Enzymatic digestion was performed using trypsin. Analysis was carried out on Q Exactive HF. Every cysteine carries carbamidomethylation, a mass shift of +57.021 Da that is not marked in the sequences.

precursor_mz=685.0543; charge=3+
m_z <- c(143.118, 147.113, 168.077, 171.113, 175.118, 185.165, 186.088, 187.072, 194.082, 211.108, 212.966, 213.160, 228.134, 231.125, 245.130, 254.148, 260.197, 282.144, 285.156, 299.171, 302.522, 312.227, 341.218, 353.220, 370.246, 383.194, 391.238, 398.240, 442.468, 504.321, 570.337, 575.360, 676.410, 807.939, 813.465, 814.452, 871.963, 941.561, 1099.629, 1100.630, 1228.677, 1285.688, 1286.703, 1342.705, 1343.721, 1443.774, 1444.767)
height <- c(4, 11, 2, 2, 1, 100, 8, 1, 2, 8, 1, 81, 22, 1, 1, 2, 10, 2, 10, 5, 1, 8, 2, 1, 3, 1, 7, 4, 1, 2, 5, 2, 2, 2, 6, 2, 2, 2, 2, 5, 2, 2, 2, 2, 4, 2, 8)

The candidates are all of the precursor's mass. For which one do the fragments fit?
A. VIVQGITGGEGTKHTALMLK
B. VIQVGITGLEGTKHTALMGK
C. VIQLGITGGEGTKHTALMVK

Option A. Matches (b and y ions) = 15 for A, 6 for B and 3 for C.

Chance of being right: 0.99
Assignments:
143.118  int GI-CO
147.113  y1+
171.113  int GI
185.165  a2+
186.088  int QG
187.072  int GE
213.160  b2+
228.134  int VQ
245.130  int LM
260.197  y2+
285.156  int VQG
299.171  int QGI
312.227  b3+
341.218  int IVQ
391.238  y3+
398.240  int IVQG
504.321  y4+
575.360  y5+
676.410  y6+
813.465  y7+
941.561  y8+
1099.629  y10+
1228.677  y11+
1285.688  y12+
1342.705  y13+
1443.774  y14+